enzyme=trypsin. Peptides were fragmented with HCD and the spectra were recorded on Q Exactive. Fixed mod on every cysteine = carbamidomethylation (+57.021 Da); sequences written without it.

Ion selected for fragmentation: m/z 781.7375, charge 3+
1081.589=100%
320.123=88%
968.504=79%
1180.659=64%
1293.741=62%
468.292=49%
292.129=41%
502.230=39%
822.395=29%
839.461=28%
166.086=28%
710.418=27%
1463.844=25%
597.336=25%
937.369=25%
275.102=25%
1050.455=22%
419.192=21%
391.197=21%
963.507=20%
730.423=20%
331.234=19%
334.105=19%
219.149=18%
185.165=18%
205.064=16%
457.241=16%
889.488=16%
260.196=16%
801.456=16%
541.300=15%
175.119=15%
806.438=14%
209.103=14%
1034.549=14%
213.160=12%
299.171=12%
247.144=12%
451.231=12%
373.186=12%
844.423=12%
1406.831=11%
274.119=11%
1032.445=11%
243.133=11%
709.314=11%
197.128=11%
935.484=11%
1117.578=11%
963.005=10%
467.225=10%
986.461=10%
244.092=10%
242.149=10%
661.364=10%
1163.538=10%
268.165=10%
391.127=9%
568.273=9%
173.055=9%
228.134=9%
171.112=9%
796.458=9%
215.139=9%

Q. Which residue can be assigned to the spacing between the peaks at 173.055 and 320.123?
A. Gap 147.068: phenylalanine (F), residue mass 147.068.

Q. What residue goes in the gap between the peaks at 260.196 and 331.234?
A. Here the gap is 71.038, a match for alanine (A) with its residue mass of 71.037.

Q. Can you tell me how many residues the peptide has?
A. 22 amino acid residues.

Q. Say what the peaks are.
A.
- 260.196: y(2)
- 331.234: y(3)
- 468.292: y(4)
- 1180.659: y(10)
- 1293.741: y(11)
- 1406.831: y(12)
- 1463.844: y(13)
- 796.458: y(15)++
- 889.488: y(17)++
- 963.005: y(18)++
- 173.055: b(2)
- 320.123: b(3)
- 419.192: b(4)
- 937.369: b(10)
- 1050.455: b(11)
- 1163.538: b(12)
- 502.230: b(5)-CH4SO
- 986.461: b(11)-CH4SO
- 1032.445: b(11)-H2O
- 292.129: a(3)
- 391.197: a(4)
- 242.149: internal-AGI
- 244.092: internal-GEG
- 299.171: internal-GAGI
- 334.105: internal-M[+15.9949]GE
- 391.127: internal-M[+15.9949]GEG
- 963.507: y(18)++ M+1

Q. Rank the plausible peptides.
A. DGFVM[+15.9949]GEGAGILILEELDHALK
Estimated confidence: 99%

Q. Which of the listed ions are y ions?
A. y2, y3, y4, y10, y11, y12, y13, y15, y17 and y18.

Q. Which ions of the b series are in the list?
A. b2, b3, b4, b10, b11 and b12.

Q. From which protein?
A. 3-oxoacyl-[acyl-carrier-protein] synthase 2 (SAMN05660923_01068, A0A1H2VBJ3, Tepidimicrobium xylanilyticum), residues 226 to 247.